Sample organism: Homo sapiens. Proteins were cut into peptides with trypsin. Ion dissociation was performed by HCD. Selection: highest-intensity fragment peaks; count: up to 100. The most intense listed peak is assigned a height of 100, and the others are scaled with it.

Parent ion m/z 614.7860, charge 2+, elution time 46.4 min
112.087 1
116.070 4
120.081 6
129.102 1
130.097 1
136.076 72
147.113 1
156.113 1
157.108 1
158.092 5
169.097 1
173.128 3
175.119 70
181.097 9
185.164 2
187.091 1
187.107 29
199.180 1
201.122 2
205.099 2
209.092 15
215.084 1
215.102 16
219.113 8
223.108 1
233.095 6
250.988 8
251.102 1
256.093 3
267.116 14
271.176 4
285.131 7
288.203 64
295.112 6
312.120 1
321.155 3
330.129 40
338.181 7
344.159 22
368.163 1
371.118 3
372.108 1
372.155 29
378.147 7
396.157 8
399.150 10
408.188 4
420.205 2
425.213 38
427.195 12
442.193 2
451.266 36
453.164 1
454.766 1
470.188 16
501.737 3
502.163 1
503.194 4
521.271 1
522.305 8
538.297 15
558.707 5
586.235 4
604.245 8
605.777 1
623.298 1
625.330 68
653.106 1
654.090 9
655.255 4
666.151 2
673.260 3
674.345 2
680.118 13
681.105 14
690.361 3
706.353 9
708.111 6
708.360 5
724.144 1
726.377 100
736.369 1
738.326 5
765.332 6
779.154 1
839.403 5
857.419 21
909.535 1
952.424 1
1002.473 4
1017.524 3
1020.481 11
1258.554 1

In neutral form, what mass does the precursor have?
From (m/z − 1.00728) × 2 we get 1227.557 Da.

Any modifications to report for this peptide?
Yes, specifically cyclisation to pyroglutamate on the N-terminus.

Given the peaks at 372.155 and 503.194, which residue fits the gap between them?
The step is 131.039; methionine (M) has residue mass 131.040 and matches it.

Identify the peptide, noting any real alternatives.
- [Gln->pyro-Glu]-QPYMTSISYR (confidence 99%)

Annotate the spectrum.
175.119,y(1)
338.181,y(2)
425.213,y(3)
538.297,y(4)
625.330,y(5)
726.377,y(6)
857.419,y(7)
1020.481,y(8)
209.092,b(2)
372.155,b(3)
503.194,b(4)
604.245,b(5)
157.108,y(1)-H2O
158.092,y(1)-NH3
321.155,y(2)-NH3
408.188,y(3)-NH3
521.271,y(4)-NH3
708.360,y(6)-H2O
839.403,y(7)-H2O
420.205,y(7)-H2O^2
1002.473,y(8)-H2O
501.737,y(8)-H2O^2
586.235,b(5)-H2O
673.260,b(6)-H2O
181.097,a(2)
344.159,a(3)
605.777,p-H2O^2
173.128,SI-CO internal
201.122,SI internal
205.099,MT-CO internal
215.084,MT-H2O internal
223.108,SY-CO internal
233.095,MT internal
251.102,SY internal
267.116,YM-CO internal
295.112,YM internal
378.147,YMT-H2O internal
396.157,YMT internal
112.087,immonium R-NH3
136.076,immonium Y

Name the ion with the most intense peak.
The identity of the m/z 726.377 peak is y(6): the last 6 residues (TSISYR), charge 1+.

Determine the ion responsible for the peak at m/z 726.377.
The peak at m/z 726.377 belongs to y(6), i.e. the last 6 residues (TSISYR), charge 1+.